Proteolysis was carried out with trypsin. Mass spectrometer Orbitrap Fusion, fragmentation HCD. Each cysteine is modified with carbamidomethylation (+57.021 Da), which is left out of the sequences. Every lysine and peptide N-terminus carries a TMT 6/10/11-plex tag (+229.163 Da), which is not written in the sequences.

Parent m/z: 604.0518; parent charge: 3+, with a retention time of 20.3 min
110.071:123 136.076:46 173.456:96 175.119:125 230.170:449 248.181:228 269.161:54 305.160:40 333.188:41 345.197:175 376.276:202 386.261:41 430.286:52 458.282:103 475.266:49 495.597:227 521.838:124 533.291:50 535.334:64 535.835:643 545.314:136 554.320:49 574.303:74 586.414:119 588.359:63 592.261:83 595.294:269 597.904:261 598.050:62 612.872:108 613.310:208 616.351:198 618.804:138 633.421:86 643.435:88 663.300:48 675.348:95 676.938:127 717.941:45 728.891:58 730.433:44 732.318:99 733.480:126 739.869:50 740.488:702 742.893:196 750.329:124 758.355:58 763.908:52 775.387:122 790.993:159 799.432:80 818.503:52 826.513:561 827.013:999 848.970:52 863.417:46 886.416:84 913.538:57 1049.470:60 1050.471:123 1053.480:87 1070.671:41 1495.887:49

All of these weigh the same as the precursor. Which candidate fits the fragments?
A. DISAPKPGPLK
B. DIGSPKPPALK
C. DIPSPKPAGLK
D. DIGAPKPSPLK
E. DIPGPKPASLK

The answer is A, DISAPKPGPLK. In terms of matched b and y ions, the counts are 16 for A, 6 for B, 6 for C, 8 for D and 6 for E.

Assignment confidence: 99%
Peak annotations: 230.170 is whole tag | 345.197 is b1 | 376.276 is y1 | 430.286 is a2 | 458.282 is b2 | 535.835 is b6^2 | 545.314 is b3 | 586.414 is y3 | 588.359 is a4 | 597.904 is y7^2 | 598.050 is parent-18^3 | 612.872 is b8^2 | 616.351 is b4 | 633.421 is y8^2 | 643.435 is y4 | 676.938 is y9^2 | 717.941 is b10^2 | 733.480 is y10^2 | 740.488 is y5 | 1070.671 is b6